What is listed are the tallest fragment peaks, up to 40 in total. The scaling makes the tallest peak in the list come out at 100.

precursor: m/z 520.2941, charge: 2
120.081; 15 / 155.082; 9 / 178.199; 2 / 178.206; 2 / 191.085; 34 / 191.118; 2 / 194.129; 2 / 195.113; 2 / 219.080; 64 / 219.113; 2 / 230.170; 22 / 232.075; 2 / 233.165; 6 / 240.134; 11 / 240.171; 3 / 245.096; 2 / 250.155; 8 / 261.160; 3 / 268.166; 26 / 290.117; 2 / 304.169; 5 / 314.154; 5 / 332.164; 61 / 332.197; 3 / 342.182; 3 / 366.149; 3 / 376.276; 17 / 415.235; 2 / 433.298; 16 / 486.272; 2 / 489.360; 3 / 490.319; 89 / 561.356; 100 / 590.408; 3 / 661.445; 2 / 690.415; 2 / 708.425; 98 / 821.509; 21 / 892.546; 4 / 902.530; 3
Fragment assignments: 376.276 [y1], 433.298 [y2], 490.319 [y3], 561.356 [y4], 708.425 [y5], 821.509 [y6], 892.546 [y7], 219.080 [b2], 332.164 [b3], 155.082 [b2-CH4SO], 268.166 [b3-CH4SO], 314.154 [b3-H2O], 415.235 [b4-CH4SO], 486.272 [b5-CH4SO], 191.085 [a2], 304.169 [a3], 191.118 [int. FA-CO], 219.113 [int. FA], 233.165 [int. LF-CO], 261.160 [int. LF], 332.197 [int. ALF], 120.081 [imm F], 230.170 [cleaved tag]
Sequence: M[Oxidation]ALFAGGK[TMT6plex]
Probability: 0.99
Molecular formula: C44[13C]4H79N10[15N]O12S
Mass error: +0.1 ppm
Explained intensity: 92%
Backbone bonds with an ion: 7 of 7
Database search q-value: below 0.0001
Protein's organism: Mus musculus
Measured neutral mass: 1038.574 Da
Stretches of unproven order: none

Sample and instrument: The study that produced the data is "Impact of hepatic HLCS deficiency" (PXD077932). Biological source: Mus musculus. Experimental condition: run type: fraction series; material: liver; genotype: Hlcs floxed; time: 24 h fasted; tmt mix: eGFP-injected control and iCre-injected Hlcs liver knockout; fraction: 13. Digestion of the proteins employed trypsin. Note that the data were acquired on Orbitrap Fusion Lumos with HCD fragmentation.